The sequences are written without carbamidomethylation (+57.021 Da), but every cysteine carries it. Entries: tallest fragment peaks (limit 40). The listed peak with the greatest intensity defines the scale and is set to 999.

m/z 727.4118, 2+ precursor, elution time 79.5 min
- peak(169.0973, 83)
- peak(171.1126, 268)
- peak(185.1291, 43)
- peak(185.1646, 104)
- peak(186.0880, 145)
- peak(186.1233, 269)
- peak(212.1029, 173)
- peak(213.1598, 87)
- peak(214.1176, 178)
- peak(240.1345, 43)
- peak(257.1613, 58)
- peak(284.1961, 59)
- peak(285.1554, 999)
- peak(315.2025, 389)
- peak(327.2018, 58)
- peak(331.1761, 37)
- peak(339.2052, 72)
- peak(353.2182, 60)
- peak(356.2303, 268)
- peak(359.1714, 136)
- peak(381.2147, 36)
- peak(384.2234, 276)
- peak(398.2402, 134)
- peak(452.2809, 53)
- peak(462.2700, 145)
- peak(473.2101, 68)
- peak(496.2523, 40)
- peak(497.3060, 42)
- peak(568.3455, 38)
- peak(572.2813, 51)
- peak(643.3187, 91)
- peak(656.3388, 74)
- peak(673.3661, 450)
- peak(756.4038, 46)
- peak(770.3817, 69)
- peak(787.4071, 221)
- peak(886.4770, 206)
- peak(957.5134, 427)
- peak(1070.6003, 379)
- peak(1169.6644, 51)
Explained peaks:
- 315.2025: y3
- 462.2700: y4
- 673.3661: y6
- 787.4071: y7
- 886.4770: y8
- 957.5134: y9
- 1070.6003: y10
- 1169.6644: y11
- 171.1126: b2
- 285.1554: b3
- 384.2234: b4
- 497.3060: b5
- 568.3455: b6
- 656.3388: y6-NH3
- 770.3817: y7-NH3
- 257.1613: a3
- 356.2303: a4
- 169.0973: internal PA
- 185.1291: internal IA
- 185.1646: internal VI-CO
- 186.0880: internal AN
- 186.1233: internal NV-CO
- 212.1029: internal NP
- 213.1598: internal VI
- 214.1176: internal NV
- 284.1961: internal VIA
- 327.2018: internal NVI
- 359.1714: internal PNF
- 398.2402: internal ANVI
- 473.2101: internal NPNF
Best hit: VANVIAVNPNFPAK
How sure: 0.99
Monoisotopic mass: 1452.8089 Da | Intensity explained: 92% | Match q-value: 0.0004 | Measured neutral mass: 1452.809 Da | Peptide ends: one end was not made by the enzyme

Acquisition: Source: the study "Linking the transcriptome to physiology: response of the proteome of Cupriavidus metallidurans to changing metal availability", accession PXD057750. Organism: Cupriavidus metallidurans CH34. Sample details: medium: Tris-buffered mineral salt medium with sodium gluconate. The proteins underwent trypsin digestion. Instrument and fragmentation method: Orbitrap Exploris 480, HCD.